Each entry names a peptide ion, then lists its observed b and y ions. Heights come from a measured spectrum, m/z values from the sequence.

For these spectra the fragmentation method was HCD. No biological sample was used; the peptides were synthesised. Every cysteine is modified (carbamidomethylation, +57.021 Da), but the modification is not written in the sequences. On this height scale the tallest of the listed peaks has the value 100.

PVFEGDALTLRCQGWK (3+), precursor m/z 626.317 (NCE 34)
1533.748,4 y13|1404.705,12 y12|1232.657,8 y10|1161.620,11 y9|1048.536,23 y8|947.488,8 y7|930.457,4 b9|890.446,23 y15++|840.912,100 y14++|834.404,12 y6
767.378,34 y13++|744.369,24 b13++|702.856,37 y12++|678.303,5 y5|645.288,3 b6|616.832,31 y10++|581.313,4 y9++|524.771,6 y8++|473.239,6 b4|390.214,15 y3
344.197,8 b3|333.192,9 y2|197.128,63 b2|147.113,39 y1

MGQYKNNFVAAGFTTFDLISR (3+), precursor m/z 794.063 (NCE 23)
1298.674,35 y12|1281.604,11 b12|1227.637,28 y11|1224.583,10 b11|1156.600,79 y10|1153.546,17 b10|1099.578,35 y9|1082.509,28 b9|983.440,25 b8|952.510,100 y8
851.462,66 y7|772.909,5 y14++|765.364,23 b14++|750.414,54 y6|714.840,20 b13++|649.841,14 y12++|641.306,49 b12++|614.322,13 y11++|612.795,37 b11++|603.346,29 y5
577.277,41 b10++|550.293,5 y9++|541.758,27 b9++|492.224,32 b8++|488.319,5 y4|480.191,10 b4|476.759,6 y8++|375.235,10 y3|317.128,5 b3|262.151,29 y2
175.119,15 y1

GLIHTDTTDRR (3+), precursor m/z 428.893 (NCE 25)
954.453,1 b9|839.426,1 b8|648.342,1 y5|637.330,5 b6|557.784,55 y9++|501.242,100 y8++|432.712,32 y7++|421.256,3 b4|382.188,4 y6++|331.220,5 y2
324.675,24 y5++|284.197,2 b3|175.119,8 y1|171.113,10 b2|166.114,9 y2++

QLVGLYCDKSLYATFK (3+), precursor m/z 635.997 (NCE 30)
1232.598,9 y10|957.540,9 y8|832.921,71 y14++|829.445,35 y7|783.387,100 y13++|754.876,11 y12++|742.413,7 y6|698.334,54 y11++|629.329,21 y5|616.803,8 y10++
395.229,8 y3|341.218,6 b3|294.181,21 y2|242.150,36 b2|147.113,67 y1

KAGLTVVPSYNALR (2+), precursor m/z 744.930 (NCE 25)
1289.721,12 y12|1119.616,31 y10|1018.568,20 y9|919.500,39 y8|820.431,100 y7|723.378,11 y6|669.429,43 b7|570.361,22 b6|471.293,8 b5|370.245,11 b4
288.203,2 y2|257.161,8 b3|175.119,11 y1

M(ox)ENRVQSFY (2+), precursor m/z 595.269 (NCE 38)
1042.495,8 y8|1008.457,9 b8|913.453,25 y7|861.388,65 b7|799.410,10 y6|774.356,45 b6|646.298,52 b5|547.229,54 b4|431.198,7 b7++|391.128,3 b3
387.682,26 b6++|329.150,34 y2|323.652,8 b5++|277.085,12 b2|274.118,18 b4++|182.081,100 y1

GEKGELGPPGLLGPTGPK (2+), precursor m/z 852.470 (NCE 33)
1517.869,1 y16|1460.774,1 b16|1389.774,22 y15|1332.752,6 y14|1205.652,2 b13|1203.710,33 y13|1148.631,3 b12|1090.625,100 y12|1035.547,4 b11|1033.604,97 y11
936.551,33 y10|922.463,1 b10|865.441,1 b9|839.499,18 y9|782.477,7 y8|768.389,3 b8|759.438,23 y16++|671.336,17 b7|669.393,29 y7|614.314,24 b6
556.309,70 y6|545.816,1 y12++|517.306,12 y11++|501.230,30 b5|499.287,33 y5|468.779,1 y10++|402.235,4 y4|372.188,22 b4|315.166,16 b3|301.187,19 y3
244.166,15 y2|187.071,8 b2|147.113,4 y1

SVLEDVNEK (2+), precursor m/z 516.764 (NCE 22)
945.489,1 y8|886.415,1 b8|846.420,100 y7|757.373,1 b7|733.336,35 y6|643.330,1 b6|604.294,18 y5|544.261,1 b5|489.267,4 y4|473.248,3 y8++
429.234,4 b4|423.714,48 y7++|390.198,5 y3|300.192,12 b3|276.155,2 y2|187.108,57 b2|147.113,2 y1

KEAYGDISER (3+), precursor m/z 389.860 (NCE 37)
676.326,1 y6|664.294,14 b6|619.305,4 y5|549.267,4 b5|504.278,16 y4|492.245,6 b4|391.194,100 y3|329.182,14 b3|304.162,18 y2|258.145,8 b2
175.119,57 y1

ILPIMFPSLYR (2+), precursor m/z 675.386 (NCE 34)
1123.597,53 y9|1026.544,24 y8|913.460,100 y7|782.420,43 y6|635.351,60 y5|562.302,13 y9++|538.298,1 y4|324.228,3 b3|318.179,3 y5++|227.175,10 b2
175.119,7 y1

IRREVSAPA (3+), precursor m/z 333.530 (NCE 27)
741.437,2 b6|406.741,100 b7++|371.222,41 b6++|327.706,2 b5++|278.172,3 b4++|213.650,1 b3++|187.108,15 y2

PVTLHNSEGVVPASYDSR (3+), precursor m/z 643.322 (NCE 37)
1050.521,5 y10|1034.526,17 b10|935.458,32 b9|894.432,6 y8|878.437,7 b8|795.363,100 y7|749.394,4 b7|698.310,25 y6|662.362,6 b6|627.273,29 y5
548.319,9 b5|540.241,3 y4|468.233,17 b9++|439.722,5 b8++|398.185,15 y7++|377.178,4 y3|375.201,3 b7++|331.685,3 b6++|314.140,2 y5++|298.176,6 b3
274.663,2 b5++|262.151,60 y2|197.128,13 b2|175.119,26 y1

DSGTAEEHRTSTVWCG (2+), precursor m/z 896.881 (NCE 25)
1557.693,24 b14|1432.627,16 y12|1371.614,92 b13|1361.590,23 y11|1272.545,8 b12|1232.548,29 y10|1171.497,10 b11|1103.505,31 y9|1084.465,9 b10|983.418,14 b9
966.446,23 y8|859.365,100 b15++|839.368,44 y15++|827.317,22 b8|795.852,22 y14++|779.350,74 b14++|767.341,7 y13++|716.817,8 y12++|690.258,10 b7|686.310,72 b13++
636.776,28 b12++|561.215,9 b6|521.218,8 y4|422.149,89 y3|414.162,8 b8++|361.135,9 b4|236.070,58 y2

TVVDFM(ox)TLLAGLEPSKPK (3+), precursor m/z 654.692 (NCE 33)
1253.746,14 y12|1152.699,16 y11|1039.615,67 y10|926.531,82 y9|881.476,63 y16++|855.493,79 y8|831.942,29 y15++|798.472,13 y7|774.429,26 y14++|685.388,18 y6
556.345,91 y5|428.250,9 y8++|244.166,44 y2|201.123,100 b2|147.113,18 y1